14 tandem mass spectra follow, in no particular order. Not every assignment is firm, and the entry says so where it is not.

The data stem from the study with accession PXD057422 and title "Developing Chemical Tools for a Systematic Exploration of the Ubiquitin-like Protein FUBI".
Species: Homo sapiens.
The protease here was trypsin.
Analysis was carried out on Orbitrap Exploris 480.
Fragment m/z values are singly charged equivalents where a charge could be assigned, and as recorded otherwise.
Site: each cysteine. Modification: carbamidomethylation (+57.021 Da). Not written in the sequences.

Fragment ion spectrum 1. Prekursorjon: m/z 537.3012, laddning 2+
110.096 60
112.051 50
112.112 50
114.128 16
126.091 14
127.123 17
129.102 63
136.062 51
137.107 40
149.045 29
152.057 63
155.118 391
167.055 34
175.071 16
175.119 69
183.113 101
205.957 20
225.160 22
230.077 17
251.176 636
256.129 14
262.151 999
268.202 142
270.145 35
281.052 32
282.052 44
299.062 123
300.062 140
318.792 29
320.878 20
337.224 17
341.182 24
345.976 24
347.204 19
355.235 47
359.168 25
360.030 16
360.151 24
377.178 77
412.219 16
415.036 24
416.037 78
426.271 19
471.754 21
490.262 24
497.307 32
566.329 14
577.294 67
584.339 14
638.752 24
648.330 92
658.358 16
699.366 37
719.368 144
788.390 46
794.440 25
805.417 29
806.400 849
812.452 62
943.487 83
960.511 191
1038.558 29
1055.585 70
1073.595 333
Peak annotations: -
Putative peptide: unassigned
Precursor neutral mass: 1072.588 Da

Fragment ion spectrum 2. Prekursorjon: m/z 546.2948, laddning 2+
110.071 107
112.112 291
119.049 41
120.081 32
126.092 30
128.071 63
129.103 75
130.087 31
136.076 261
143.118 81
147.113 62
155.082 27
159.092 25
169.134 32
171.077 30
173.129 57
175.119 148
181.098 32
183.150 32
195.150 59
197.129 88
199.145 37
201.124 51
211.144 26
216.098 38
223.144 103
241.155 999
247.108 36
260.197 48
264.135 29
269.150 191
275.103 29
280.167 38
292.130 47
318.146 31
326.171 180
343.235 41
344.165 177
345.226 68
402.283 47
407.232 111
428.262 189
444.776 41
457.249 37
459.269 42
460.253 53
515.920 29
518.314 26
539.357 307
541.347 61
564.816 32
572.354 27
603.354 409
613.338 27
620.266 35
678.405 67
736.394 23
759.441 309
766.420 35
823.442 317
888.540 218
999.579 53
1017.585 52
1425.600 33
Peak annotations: 147.11 [y1 +K], 260.20 [y2 +I], 407.23 [y3 +M[+15.9949]], 603.35 [y5 +PV], 766.42 [y6 +Y], 823.44 [y7 +G], 269.15 [b2 +[+26.0157]-EI], 326.17 [b3 +G], 129.10 [y1-H2O], 130.09 [y1-NH3], 343.24 [y3-CH4SO], 539.36 [y5-CH4SO], 759.44 [y7-CH4SO], 460.25 [y8-NH3²⁺], 128.07 [a1], 241.16 [a2], 169.13 [PV-CO internal], 197.13 [PV internal], 318.15 [GYP internal], 344.17 [PVM[+15.9949] internal], 457.25 [PVM[+15.9949]I internal], 136.08 [Imm-Y]
Putative peptide: [+26.0157]-EIGYPVM[+15.9949]IK (90%)
PTMs: an acetaldehyde adduct on the N-terminus and oxidation on M7
Error: +1.6 ppm
Precursor neutral mass: 1090.575 Da

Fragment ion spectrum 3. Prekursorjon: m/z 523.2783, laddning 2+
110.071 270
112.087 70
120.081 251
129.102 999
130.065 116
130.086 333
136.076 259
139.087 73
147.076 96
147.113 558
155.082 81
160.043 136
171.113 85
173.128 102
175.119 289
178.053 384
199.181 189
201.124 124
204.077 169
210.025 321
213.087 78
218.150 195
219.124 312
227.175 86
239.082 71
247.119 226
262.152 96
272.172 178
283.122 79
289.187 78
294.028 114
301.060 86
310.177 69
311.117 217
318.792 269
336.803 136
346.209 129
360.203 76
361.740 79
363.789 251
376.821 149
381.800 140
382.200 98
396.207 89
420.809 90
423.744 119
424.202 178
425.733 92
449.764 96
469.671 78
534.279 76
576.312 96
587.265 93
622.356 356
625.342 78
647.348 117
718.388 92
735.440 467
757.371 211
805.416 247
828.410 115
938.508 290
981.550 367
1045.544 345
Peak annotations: 147.11 [y1 +K], 218.15 [y2 +A], 289.19 [y3 +A], 346.21 [y4 +G], 622.36 [y6 +YL], 735.44 [y7 +L], 311.12 [b2 +[+42.0106]-MH], 424.20 [b3 +L], 587.27 [b4 +Y], 757.37 [b6 +LG], 828.41 [b7 +A], 129.10 [y1-H2O], 130.09 [y1-NH3], 201.12 [y2-NH3], 283.12 [a2], 396.21 [a3], 1045.54 [parent], 110.07 [Imm-H], 136.08 [Imm-Y]
Putative peptide: [+42.0106]-MHLYLGAAK (85%)
PTMs: acetylation on the N-terminus
Molecular formula: C48H76N12O12S
Error: -0.6 ppm
Precursor neutral mass: 1044.542 Da

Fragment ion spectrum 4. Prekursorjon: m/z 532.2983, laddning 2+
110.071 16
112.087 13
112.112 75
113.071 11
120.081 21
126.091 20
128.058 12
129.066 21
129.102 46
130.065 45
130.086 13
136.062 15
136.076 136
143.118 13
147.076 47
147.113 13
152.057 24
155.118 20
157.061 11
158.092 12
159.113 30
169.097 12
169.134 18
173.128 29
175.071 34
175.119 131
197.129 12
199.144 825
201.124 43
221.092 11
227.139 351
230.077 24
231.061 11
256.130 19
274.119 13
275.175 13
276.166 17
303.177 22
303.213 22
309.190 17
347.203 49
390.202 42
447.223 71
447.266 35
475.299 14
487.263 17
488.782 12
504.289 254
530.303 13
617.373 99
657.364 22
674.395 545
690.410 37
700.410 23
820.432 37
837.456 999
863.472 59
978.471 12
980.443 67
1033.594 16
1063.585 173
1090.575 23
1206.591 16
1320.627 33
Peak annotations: 175.12 [y1 +R], 303.21 [y2 +K], 447.27 [y4 +GS], 504.29 [y5 +G], 617.37 [y6 +L], 309.19 [y6²⁺], 674.40 [y7 +G], 837.46 [y8 +Y], 227.14 [b2 +[+26.0157]-SL], 390.20 [b3 +Y], 447.22 [b4 +G], 158.09 [y1-NH3], 487.26 [y5-NH3], 657.36 [y7-NH3], 820.43 [y8-NH3], 199.14 [a2], 1063.59 [parent], 221.09 [YG internal], 112.09 [Imm-R-NH3], 136.08 [Imm-Y]
Putative peptide: [+26.0157]-SLYGLGGSKR (55%)
Precursor neutral mass: 1062.582 Da

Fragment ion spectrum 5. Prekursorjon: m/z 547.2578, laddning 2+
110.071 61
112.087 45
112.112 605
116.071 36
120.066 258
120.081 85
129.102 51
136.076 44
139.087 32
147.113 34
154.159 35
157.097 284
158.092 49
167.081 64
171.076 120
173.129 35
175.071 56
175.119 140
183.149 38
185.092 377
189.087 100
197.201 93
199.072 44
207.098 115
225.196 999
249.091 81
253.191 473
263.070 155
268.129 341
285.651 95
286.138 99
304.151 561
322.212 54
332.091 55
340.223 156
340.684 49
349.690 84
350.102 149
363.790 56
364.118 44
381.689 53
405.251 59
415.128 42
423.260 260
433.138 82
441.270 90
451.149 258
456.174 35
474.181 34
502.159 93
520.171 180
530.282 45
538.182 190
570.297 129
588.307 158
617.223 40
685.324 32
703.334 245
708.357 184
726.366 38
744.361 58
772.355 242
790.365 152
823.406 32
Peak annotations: 120.07 [y1 +T], 207.10 [y2 +S], 304.15 [y3 +P], 253.19 [b2 +[+26.0157]-IL], 340.22 [b3 +S], 441.27 [b4 +T], 588.31 [b5 +M[+15.9949]], 703.33 [b6 +D], 790.37 [b7 +S], 189.09 [y2-H2O], 286.14 [y3-H2O], 322.21 [b3-H2O], 423.26 [b4-H2O], 570.30 [b5-H2O], 685.32 [b6-H2O], 726.37 [b7-CH4SO], 772.36 [b7-H2O], 112.11 [a1], 225.20 [a2], 157.10 [SP-CO internal], 167.08 [SP-H2O internal], 185.09 [SP internal], 249.09 [TM[+15.9949] internal], 263.07 [M[+15.9949]D internal], 332.09 [M[+15.9949]DS-H2O internal], 350.10 [M[+15.9949]DS internal], 364.12 [TM[+15.9949]D internal], 451.15 [STM[+15.9949]D internal]
Putative peptide: [+26.0157]-ILSTM[+15.9949]DSPST (90%)
PTMs: an acetaldehyde adduct on the N-terminus and oxidation on M5
Error: +0.1 ppm
Precursor neutral mass: 1092.501 Da

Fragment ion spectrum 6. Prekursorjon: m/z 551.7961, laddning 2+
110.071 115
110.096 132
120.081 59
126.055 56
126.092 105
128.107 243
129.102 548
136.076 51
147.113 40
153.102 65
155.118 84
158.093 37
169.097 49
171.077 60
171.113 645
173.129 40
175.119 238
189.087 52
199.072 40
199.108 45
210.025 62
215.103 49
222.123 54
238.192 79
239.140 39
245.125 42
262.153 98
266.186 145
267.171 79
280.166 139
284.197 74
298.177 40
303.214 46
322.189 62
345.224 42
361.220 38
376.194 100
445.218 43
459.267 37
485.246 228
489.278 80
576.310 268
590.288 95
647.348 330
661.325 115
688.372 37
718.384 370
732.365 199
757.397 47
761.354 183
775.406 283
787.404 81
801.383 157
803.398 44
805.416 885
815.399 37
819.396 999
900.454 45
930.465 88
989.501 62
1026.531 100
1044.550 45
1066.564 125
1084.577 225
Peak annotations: 147.11 [y1 +K], 303.21 [y2 +R], 732.37 [y6], 819.40 [y7 +S], 171.11 [b1 +[+42.0106]-K], 284.20 [b2 +L], 129.10 [y1-H2O], 801.38 [y7-H2O], 266.19 [b2-H2O], 267.17 [b2-NH3]
Putative peptide: [+42.0106]-KLSEADNRK (85%)
PTMs: acetylation on the N-terminus
Molecular formula: C45H79N15O17
Error: -0.2 ppm
Precursor neutral mass: 1101.578 Da

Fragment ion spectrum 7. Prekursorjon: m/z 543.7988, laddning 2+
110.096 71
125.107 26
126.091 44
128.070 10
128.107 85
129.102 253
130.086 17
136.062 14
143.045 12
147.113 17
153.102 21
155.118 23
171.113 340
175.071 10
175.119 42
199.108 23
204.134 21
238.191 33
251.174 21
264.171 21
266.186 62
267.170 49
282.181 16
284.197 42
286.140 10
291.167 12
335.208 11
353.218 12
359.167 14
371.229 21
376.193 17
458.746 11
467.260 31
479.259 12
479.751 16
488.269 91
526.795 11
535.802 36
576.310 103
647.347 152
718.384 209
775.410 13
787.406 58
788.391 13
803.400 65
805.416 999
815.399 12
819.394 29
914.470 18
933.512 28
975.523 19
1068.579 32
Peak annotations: -
Putative peptide: no confident match
Precursor neutral mass: 1085.583 Da

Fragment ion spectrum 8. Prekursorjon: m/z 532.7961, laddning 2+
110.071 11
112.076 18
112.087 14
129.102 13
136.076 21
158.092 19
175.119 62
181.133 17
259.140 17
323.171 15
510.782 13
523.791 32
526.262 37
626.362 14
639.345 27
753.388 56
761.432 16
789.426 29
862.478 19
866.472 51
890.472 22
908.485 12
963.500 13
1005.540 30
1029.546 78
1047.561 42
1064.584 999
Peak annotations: 175.12 [y1 +R], 526.26 [y4 +SYT], 639.35 [y5 +I], 753.39 [y6 +N], 866.47 [y7 +L], 626.36 [b5], 789.43 [b6 +Y], 890.47 [b7 +T], 158.09 [y1-NH3], 259.14 [y2-NH3], 761.43 [a6], 862.48 [a7], 523.79 [parent-H2O²⁺], 1064.58 [parent], 112.09 [Imm-R-NH3], 136.08 [Imm-Y]
Putative peptide: [+42.0106]-RLNISYTR (85%)
PTMs: acetylation on the N-terminus
Molecular formula: C46H77N15O14
Error: +0.2 ppm
Precursor neutral mass: 1063.578 Da

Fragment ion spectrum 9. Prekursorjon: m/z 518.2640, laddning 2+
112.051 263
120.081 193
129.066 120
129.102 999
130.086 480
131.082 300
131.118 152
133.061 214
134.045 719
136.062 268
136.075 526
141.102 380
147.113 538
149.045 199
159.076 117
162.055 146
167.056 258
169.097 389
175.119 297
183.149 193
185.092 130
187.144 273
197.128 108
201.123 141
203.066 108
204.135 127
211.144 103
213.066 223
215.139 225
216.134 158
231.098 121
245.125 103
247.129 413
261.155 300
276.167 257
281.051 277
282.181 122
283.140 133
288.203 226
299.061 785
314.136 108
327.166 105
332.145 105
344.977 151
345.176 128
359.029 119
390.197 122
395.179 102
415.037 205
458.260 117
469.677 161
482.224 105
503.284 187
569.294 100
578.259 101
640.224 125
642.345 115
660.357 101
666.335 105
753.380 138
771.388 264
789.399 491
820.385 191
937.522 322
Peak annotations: 134.05 [y1 +D], 247.13 [y2 +I], 578.26 [y5 +TTE], 820.39 [y7 +EL], 216.13 [b2 +SK], 345.18 [b3 +E], 458.26 [b4 +L], 660.36 [b6 +TT], 789.40 [b7 +E], 327.17 [b3-H2O], 642.35 [b6-H2O], 771.39 [b7-H2O]
Putative peptide: SKELTTEID (99%)
PTMs: none
Molecular formula: C43H74N10O19
Error: +0.3 ppm
Precursor neutral mass: 1034.513 Da

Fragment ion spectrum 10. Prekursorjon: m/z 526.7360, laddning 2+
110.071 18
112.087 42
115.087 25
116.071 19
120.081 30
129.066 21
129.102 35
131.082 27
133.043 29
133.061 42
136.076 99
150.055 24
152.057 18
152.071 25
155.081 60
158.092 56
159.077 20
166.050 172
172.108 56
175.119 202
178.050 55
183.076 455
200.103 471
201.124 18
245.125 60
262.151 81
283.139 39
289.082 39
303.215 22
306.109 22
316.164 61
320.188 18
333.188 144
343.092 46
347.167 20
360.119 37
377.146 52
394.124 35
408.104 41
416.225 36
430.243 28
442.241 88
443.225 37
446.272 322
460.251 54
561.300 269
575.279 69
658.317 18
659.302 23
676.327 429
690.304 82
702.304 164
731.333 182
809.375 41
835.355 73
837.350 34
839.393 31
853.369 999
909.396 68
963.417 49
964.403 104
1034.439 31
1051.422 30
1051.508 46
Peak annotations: -
Putative peptide: no reliable match
Precursor neutral mass: 1051.457 Da

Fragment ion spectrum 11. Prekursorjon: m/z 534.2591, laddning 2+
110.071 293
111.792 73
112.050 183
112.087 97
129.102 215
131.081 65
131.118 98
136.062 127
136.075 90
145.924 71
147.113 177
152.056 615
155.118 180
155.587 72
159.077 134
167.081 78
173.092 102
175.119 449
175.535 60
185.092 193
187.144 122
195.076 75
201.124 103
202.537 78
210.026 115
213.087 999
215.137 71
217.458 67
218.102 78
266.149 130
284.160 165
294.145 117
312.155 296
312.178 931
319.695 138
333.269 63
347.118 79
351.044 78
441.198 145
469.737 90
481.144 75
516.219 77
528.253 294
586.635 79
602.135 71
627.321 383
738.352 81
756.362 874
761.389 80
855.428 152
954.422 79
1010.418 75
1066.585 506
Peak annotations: 175.12 [y1 +R], 312.18 [y2 +H], 528.25 [y4 +TD], 627.32 [y5 +V], 756.36 [y6 +E], 855.43 [y7 +V], 213.09 [b2 +[+26.0157]-EG], 312.16 [b3 +V], 441.20 [b4 +E], 738.35 [y6-H2O], 195.08 [b2-H2O], 294.15 [b3-H2O], 185.09 [a2], 284.16 [a3], 201.12 [VT internal], 110.07 [Imm-H], 112.09 [Imm-R-NH3]
Putative peptide: [+26.0157]-EGVEVTDHR (60%)
Precursor neutral mass: 1066.504 Da

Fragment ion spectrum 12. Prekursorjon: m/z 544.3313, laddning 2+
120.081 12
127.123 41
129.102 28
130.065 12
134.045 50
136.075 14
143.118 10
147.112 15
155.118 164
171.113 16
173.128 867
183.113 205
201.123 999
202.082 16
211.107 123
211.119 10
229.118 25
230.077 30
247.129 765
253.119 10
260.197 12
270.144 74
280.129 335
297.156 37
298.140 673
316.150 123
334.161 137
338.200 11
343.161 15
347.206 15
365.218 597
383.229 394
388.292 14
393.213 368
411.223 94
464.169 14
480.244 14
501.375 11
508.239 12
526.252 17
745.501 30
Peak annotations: 147.11 [y1 +K], 260.20 [y2 +L], 388.29 [y3 +K], 501.38 [y4 +I], 745.50 [y6 +ML], 230.08 [b2 +ND], 343.16 [b3 +I], 129.10 [y1-H2O], 202.08 [a2]
Putative peptide: NDIMLIKLK (80%)
Precursor neutral mass: 1086.648 Da

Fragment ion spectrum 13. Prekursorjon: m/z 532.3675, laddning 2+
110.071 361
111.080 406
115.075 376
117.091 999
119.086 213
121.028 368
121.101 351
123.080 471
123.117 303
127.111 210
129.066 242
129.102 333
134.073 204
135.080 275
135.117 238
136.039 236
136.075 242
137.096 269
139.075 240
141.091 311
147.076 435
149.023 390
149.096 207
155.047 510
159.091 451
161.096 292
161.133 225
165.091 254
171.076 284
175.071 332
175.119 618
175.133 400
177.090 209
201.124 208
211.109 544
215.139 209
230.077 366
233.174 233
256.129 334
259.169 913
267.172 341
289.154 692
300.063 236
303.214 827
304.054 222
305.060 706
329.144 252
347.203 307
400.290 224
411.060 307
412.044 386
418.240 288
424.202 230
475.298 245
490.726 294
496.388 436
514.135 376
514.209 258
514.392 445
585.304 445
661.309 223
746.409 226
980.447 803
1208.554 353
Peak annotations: -
Putative peptide: unassigned
Precursor neutral mass: 1062.720 Da

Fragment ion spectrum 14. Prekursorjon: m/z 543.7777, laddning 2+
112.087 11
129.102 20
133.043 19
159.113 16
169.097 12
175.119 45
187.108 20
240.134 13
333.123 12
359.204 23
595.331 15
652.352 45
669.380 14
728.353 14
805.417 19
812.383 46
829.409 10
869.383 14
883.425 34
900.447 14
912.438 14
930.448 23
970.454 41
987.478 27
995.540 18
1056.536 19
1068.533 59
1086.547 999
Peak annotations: 175.12 [y1 +R], 359.20 [y3 +PS], 669.38 [y6 +GPR], 829.41 [y7 +C], 900.45 [y8 +A], 987.48 [y9 +S], 187.11 [b2 +VS], 728.35 [b7], 912.44 [b9 +PS], 595.33 [y5-NH3], 652.35 [y6-NH3], 812.38 [y7-NH3], 883.43 [y8-NH3], 970.45 [y9-NH3], 169.10 [b2-H2O], 240.13 [b3-H2O], 159.11 [a2], 1086.55 [parent], 112.09 [Imm-R-NH3], 133.04 [Imm-C(cam)]
Putative peptide: VSACGPRPSR (99%)
PTMs: only the fixed ones
Molecular formula: C43H75N17O14S
Error: +0.8 ppm
Precursor neutral mass: 1085.541 Da